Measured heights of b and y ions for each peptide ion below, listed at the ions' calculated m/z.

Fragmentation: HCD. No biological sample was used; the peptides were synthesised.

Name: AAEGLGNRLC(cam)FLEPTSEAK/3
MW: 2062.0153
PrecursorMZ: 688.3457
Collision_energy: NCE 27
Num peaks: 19
143.081 34 b_2
147.113 14 y_1
218.150 6 y_2
272.124 11 b_3
316.666 11 y_6++
329.146 11 b_4
521.759 10 b_10++
595.293 7 b_11++
613.294 7 b_7
632.325 59 y_6
761.368 21 y_7
782.893 13 y_13++
811.404 98 y_14++
867.946 25 y_15++
874.452 15 y_8
896.457 100 y_16++
960.978 51 y_17++
996.496 11 y_18++
1021.520 14 y_9

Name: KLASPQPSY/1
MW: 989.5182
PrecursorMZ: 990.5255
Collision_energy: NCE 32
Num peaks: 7
269.113 9 y_2
366.166 100 y_3
400.255 14 b_4
494.225 6 y_4
591.277 32 y_5
625.367 42 b_6
678.309 10 y_6

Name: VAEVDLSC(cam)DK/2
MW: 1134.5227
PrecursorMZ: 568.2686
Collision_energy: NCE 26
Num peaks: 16
147.113 22 y_1
171.113 94 b_2
262.140 3 y_2
300.155 73 b_3
399.224 14 b_4
422.170 11 y_3
483.216 8 y_8++
509.202 46 y_4
514.251 11 b_5
518.734 7 y_9++
622.286 30 y_5
627.335 9 b_6
737.313 90 y_6
836.382 76 y_7
965.424 100 y_8
1036.462 39 y_9

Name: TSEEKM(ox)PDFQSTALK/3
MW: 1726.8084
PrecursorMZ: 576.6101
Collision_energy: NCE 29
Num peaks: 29
147.113 21 y_1
189.087 82 b_2
260.197 14 y_2
318.130 6 b_3
324.190 1 y_6++
331.234 10 y_3
361.655 2 b_6++
397.724 5 y_7++
432.282 14 y_4
447.172 9 b_4
467.695 13 b_8++
503.764 22 y_9++
519.314 60 y_5
541.229 5 b_9++
575.267 9 b_5
577.282 24 y_10++
605.258 4 b_10++
641.329 45 y_11++
647.372 40 y_6
705.850 49 y_12++
722.303 14 b_6
770.372 92 y_13++
794.441 63 y_7
813.888 84 y_14++
909.468 10 y_8
934.382 9 b_8
1006.520 100 y_9
1081.451 4 b_9
1153.556 19 y_10

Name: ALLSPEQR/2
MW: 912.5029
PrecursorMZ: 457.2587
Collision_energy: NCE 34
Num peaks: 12
175.119 15 y_1
185.128 64 b_2
265.140 40 y_4++
298.213 8 b_3
303.178 42 y_2
308.656 4 y_5++
385.245 2 b_4
432.220 9 y_3
529.273 83 y_4
616.305 100 y_5
729.389 92 y_6
842.473 2 y_7